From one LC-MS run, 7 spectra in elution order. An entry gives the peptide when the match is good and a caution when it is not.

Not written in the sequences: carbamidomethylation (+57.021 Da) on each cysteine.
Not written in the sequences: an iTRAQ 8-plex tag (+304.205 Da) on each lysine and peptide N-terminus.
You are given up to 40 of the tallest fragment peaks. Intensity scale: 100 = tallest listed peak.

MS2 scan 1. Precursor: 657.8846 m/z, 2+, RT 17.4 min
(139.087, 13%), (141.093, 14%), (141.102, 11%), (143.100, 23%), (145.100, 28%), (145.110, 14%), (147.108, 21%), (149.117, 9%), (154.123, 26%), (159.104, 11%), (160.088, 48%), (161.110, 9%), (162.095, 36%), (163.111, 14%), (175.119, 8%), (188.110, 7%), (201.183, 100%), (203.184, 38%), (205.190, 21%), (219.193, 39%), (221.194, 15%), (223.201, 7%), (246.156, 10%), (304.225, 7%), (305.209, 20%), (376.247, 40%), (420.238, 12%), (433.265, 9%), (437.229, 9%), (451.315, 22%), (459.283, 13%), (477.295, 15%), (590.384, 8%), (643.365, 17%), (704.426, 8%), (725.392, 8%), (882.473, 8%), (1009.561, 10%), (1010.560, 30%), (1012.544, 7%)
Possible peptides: no reliable match
Precursor neutral mass: 1313.755 Da

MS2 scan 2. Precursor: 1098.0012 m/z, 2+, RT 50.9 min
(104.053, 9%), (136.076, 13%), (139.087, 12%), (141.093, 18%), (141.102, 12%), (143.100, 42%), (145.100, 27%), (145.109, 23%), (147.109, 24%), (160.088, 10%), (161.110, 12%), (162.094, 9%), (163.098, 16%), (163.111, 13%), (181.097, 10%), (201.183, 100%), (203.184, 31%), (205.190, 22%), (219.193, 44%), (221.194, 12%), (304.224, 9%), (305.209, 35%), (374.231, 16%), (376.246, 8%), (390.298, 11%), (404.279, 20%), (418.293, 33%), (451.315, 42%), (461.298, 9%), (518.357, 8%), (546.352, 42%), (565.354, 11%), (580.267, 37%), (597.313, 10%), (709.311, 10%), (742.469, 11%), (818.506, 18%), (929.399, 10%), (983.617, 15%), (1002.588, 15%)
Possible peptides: {"CDEGYESGFMMMK with an M+2 precursor": "60%", "something unlisted": "40%"}
Precursor neutral mass: 2193.988 Da (M+2 peak)
Marked peaks:
mz,ion
104.053,imm(M)
136.076,imm(Y)
451.315,y1
580.267,b2
709.311,b3
929.399,b5

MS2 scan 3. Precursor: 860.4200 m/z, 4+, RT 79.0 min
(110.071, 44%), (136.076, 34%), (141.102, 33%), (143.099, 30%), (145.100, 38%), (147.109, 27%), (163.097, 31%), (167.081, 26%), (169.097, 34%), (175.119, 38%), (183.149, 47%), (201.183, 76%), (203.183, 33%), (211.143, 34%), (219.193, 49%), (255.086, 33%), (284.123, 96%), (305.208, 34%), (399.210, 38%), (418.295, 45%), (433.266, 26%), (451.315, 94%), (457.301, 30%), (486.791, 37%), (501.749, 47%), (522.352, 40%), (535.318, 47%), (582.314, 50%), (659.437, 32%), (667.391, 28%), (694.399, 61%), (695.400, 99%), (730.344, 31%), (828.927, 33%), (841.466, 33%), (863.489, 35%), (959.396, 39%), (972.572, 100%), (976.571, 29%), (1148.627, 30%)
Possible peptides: {"LQETSNWLLSQQQADGSFQDPCPVLDR with an M+2 precursor": "25%", "LQETSNWLLSQQQ[Deamidated]ADGSFQDPCPVLDR with an M+1 precursor": "5%", "LQETSNWLLSQQ[Deamidated]QADGSFQDPCPVLDR with an M+1 precursor": "5%", "LQETSNWLLSQ[Deamidated]QQADGSFQDPCPVLDR with an M+1 precursor": "5%", "something unlisted": "60%"}
The 1 Da shift has two readings: isotope or deamidation.
Precursor neutral mass: 3437.651 Da (M+2 peak)
Marked peaks (best match):
mz,ion
175.119,y1
418.295,b1
582.314,y5-NH3
863.489,b5

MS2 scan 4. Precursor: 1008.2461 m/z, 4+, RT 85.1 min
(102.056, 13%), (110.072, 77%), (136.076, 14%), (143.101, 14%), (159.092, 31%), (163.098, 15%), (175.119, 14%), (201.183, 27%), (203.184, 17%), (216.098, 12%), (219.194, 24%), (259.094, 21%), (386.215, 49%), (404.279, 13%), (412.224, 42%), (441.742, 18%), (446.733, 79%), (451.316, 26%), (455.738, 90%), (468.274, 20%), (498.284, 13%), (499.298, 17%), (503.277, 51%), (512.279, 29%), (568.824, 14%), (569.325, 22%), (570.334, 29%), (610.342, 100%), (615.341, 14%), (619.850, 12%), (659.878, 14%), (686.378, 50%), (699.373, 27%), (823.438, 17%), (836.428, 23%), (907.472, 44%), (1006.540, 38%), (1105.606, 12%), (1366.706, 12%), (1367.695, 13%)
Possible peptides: {"YFAHSILTVSEEEWNTGQTYTCVVAHEALPNR with an M+3 precursor": "90%"}
PTMs: only the fixed ones
Molecular formula: C172[13C]7H268N47[15N]O56S
Organism: Homo sapiens
Precursor neutral mass: 4028.955 Da (M+3 peak)
Marked peaks:
mz,ion
102.056,imm(E)
110.072,imm(H)
136.076,imm(Y)
159.092,imm(W)
175.119,y1
216.098,int. NT
259.094,int. EE
386.215,y3
412.224,b4^2
446.733,b5-H2O^2
455.738,b5^2
468.274,b1
499.298,y4
503.277,b6-H2O^2
512.279,b6^2
568.824,b7^2
569.325,b7^2 13C
570.334,y5
610.342,b8-H2O^2
615.341,b2
659.878,b9-H2O^2
686.378,b3
699.373,y6
823.438,b4
836.428,y7
907.472,y8
1006.540,y9
1105.606,y10

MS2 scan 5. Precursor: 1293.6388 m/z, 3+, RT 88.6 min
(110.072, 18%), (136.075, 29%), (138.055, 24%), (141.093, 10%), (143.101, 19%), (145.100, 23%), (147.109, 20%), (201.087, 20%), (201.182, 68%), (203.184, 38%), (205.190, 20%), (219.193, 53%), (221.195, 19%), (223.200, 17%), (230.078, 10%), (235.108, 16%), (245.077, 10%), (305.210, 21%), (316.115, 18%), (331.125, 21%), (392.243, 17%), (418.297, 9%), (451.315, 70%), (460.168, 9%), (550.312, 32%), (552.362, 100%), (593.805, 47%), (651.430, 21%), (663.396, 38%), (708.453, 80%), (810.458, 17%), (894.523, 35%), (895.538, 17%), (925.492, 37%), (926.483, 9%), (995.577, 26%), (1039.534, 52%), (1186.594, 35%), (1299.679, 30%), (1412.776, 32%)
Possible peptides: {"SGTIFDNFLITNDEAYAEEFGNETWGVTK with an M+2 precursor": "85%", "SGTIFDNFLITN[Deamidated]DEAYAEEFGNETWGVTK with an M+1 precursor": "5%", "SGTIFDNFLITNDEAYAEEFGN[Deamidated]ETWGVTK with an M+1 precursor": "5%"}
The 1 Da shift has two readings: isotope or deamidation.
PTMs: only the fixed ones
Molecular formula: C161[13C]14H258N40[15N]2O57
Organism: Homo sapiens
Precursor neutral mass: 3877.895 Da (M+2 peak)
Marked peaks (best match):
mz,ion
136.075,imm(Y)
201.087,int. EA
230.078,int. DN
235.108,int. AY
245.077,int. DE
305.210,whole tag
316.115,int. DEA
331.125,int. TND
392.243,b1
451.315,y1
460.168,int. TNDE
550.312,b3
552.362,y2
651.430,y3
663.396,b4
708.453,y4
810.458,b5
894.523,y5
925.492,b6
995.577,y6
1039.534,b7
1186.594,b8
1299.679,b9
1412.776,b10

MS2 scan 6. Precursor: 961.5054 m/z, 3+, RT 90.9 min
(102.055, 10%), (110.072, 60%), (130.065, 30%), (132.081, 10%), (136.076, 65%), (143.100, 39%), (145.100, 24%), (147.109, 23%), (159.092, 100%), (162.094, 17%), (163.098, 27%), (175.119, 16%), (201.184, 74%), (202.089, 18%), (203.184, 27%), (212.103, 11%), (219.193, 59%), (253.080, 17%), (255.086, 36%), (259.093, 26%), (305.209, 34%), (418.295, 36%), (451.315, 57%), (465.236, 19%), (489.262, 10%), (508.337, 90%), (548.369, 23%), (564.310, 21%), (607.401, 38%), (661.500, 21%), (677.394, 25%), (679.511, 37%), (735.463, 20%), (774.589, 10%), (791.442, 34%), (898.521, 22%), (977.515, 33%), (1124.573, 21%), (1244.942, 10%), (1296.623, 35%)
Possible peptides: {"CVLNWFGDWSTEALYQVGK with an M+1 precursor": "90%"}
PTMs: only the fixed ones
Molecular formula: C119[13C]14H197N31[15N]2O36S
Organism: Homo sapiens
Precursor neutral mass: 2881.494 Da (M+1 peak)
Marked peaks:
mz,ion
102.055,imm(E)
136.076,imm(Y)
159.092,imm(W)
305.209,whole tag
451.315,y1
465.236,b1
508.337,y2
564.310,b2
607.401,y3
677.394,b3
735.463,y4
791.442,b4
898.521,y5
977.515,b5
1124.573,b6
1296.623,b8

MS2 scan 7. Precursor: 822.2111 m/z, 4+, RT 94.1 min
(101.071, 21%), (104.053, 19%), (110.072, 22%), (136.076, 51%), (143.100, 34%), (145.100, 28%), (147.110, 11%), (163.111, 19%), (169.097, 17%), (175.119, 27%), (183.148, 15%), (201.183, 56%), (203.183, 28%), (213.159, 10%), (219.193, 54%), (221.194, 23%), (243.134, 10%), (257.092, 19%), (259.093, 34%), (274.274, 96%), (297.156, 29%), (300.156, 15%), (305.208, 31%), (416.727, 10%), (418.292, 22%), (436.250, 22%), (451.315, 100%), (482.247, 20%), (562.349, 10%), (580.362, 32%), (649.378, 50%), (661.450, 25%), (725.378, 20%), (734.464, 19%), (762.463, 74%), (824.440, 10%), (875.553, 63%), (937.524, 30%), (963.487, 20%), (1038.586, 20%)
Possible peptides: {"SLSGLLPAQTSLEYALLDAVTQQEK with an M+2 precursor": "90%"}
PTMs: only the fixed ones
Molecular formula: C132[13C]14H243N35[15N]2O47
Organism: Homo sapiens
Precursor neutral mass: 3284.815 Da (M+2 peak)
Marked peaks:
mz,ion
101.071,imm(Q)
136.076,imm(Y)
297.156,int. PAQ
300.156,int. LDA
451.315,y1
562.349,y2-H2O
580.362,y2
649.378,b4
734.464,a5
762.463,b5
875.553,b6
937.524,y5

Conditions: The material is from Homo sapiens. Experimental condition: material: uterosacral ligament connective tissue. Proteins were cut into peptides with trypsin. The spectra were recorded on Q Exactive.